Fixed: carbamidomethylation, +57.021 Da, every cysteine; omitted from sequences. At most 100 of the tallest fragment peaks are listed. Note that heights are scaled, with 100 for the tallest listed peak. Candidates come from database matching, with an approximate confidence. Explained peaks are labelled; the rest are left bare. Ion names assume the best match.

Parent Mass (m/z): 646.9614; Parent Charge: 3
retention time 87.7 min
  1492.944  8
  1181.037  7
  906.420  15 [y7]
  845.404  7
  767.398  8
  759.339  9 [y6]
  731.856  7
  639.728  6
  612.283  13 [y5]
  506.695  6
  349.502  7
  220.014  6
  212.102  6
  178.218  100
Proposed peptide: LHSCLYCVFFGCFTK
Certainty: tentative, 60%

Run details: Source organism: Homo sapiens. Sample conditions: strain: HEK293T; material: cells; genotype: mysterin wild type overexpression; extract: K-ε-GG ubiquitin remnant peptide enrichment. Digestion protease: trypsin. Acquisition: HCD on Orbitrap Fusion Lumos.